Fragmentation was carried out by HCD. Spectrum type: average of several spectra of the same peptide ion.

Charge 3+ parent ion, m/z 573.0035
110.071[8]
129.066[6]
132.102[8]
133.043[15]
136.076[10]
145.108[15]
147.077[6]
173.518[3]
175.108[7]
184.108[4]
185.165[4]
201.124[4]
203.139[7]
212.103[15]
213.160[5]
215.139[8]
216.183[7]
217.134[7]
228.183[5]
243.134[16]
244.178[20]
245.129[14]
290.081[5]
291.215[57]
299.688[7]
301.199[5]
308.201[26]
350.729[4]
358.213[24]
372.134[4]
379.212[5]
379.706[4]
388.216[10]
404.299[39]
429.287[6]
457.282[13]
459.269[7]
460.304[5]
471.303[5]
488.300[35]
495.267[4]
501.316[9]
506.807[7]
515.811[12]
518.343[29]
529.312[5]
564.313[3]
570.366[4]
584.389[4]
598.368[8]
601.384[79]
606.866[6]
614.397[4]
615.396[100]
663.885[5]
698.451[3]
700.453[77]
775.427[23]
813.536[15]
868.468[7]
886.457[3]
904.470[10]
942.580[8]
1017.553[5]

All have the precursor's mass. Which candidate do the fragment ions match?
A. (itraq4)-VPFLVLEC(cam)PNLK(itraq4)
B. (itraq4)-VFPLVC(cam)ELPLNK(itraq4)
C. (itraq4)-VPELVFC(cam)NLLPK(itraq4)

Answer: A ((itraq4)-VPFLVLEC(cam)PNLK(itraq4)).

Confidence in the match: 99%
Marked peaks:
m/z 133.043: C(cam) immonium
m/z 145.108: cleaved tag
m/z 184.108: int PN-CO
m/z 185.165: int LV-CO
m/z 212.103: int PN
m/z 213.160: int LV
m/z 215.139: int LE-CO
m/z 216.183: a1
m/z 217.134: int PF-CO
m/z 243.134: int LE
m/z 244.178: b1
m/z 245.129: int PF
m/z 290.081: int EC(cam)
m/z 291.215: y1
m/z 299.688: y4-NH3++
m/z 308.201: y4++
m/z 358.213: int PFL
m/z 372.134: int C(cam)PN
m/z 379.706: y5-NH3++
m/z 388.216: y5++
m/z 404.299: y2
m/z 457.282: int PFLV
m/z 460.304: a3
m/z 488.300: b3
m/z 501.316: y3-NH3
m/z 518.343: y3
m/z 570.366: int PFLVL
m/z 598.368: y4-NH3
m/z 601.384: b4
m/z 615.396: y4
m/z 700.453: b5
m/z 775.427: y5
m/z 813.536: b6
m/z 886.457: y6-H2O
m/z 904.470: y6
m/z 942.580: b7
m/z 1017.553: y7